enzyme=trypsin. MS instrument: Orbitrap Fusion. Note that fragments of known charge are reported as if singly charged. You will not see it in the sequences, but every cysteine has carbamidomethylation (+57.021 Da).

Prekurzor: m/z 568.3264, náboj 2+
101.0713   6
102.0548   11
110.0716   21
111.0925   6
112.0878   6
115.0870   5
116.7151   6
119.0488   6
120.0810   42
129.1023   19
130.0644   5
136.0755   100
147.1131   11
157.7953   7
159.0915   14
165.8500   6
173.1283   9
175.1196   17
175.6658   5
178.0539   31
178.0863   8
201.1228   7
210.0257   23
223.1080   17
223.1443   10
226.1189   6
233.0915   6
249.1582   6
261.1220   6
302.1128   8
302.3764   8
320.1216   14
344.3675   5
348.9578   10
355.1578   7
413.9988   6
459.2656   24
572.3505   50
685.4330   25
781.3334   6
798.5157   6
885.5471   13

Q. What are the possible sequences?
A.
- YSSLILGNIR | 0.99

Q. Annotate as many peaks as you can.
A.
112.0878 immonium R-NH3
136.0755 immonium Y
173.1283 internal-SL-CO
175.1196 y1
201.1228 internal-SL
223.1080 a2
233.0915 b2-H2O
320.1216 b3-H2O
459.2656 y4
572.3505 y5
685.4330 y6
798.5157 y7
885.5471 y8